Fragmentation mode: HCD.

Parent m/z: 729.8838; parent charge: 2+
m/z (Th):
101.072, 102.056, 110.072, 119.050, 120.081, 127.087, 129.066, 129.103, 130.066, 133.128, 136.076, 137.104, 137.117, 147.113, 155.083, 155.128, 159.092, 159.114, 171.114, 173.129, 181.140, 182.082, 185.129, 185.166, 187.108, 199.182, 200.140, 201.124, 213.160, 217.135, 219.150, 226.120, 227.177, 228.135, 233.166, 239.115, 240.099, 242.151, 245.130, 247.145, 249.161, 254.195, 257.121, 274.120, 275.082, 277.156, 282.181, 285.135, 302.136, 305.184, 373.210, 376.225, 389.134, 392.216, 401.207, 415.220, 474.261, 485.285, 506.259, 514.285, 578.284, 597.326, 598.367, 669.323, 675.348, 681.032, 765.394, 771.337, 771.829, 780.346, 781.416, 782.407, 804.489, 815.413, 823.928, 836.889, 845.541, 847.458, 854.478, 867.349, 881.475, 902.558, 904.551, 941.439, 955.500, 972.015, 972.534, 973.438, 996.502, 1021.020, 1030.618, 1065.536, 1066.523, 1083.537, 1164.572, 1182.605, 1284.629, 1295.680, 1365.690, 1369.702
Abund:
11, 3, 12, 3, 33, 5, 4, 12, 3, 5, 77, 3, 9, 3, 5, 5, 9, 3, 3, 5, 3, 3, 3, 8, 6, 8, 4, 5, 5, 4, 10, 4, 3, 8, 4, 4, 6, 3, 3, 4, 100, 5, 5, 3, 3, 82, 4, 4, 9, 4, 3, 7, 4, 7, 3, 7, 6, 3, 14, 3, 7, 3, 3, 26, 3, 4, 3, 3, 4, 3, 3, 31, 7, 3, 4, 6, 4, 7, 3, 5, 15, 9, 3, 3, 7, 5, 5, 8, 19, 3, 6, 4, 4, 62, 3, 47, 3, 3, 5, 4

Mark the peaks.
147.113 = y1 +K | 305.184 = y3 +SA | 392.216 = y4 +S | 506.259 = y5 +N | 669.323 = y6 +Y | 782.407 = y7 +L | 881.475 = y8 +V | 996.502 = y9 +D | 1083.537 = y10 +S | 1182.605 = y11 +V | 1295.680 = y12 +L | 277.156 = b2 +YL | 376.225 = b3 +V | 578.284 = b5 +SD | 129.103 = y1-18 | 200.140 = y2-18 | 201.124 = y2-17 | 249.161 = a2 | 159.114 = internal-VS-28 | 185.166 = internal-LV-28 | 187.108 = internal-VS | 213.160 = internal-LV | 302.136 = internal-VSD | 401.207 = internal-VSDV | 415.220 = internal-LVSD | 136.076 = Imm-Y

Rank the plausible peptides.
YLVSDVLYNSSAK
Est. probability: 0.99
Competing matches: none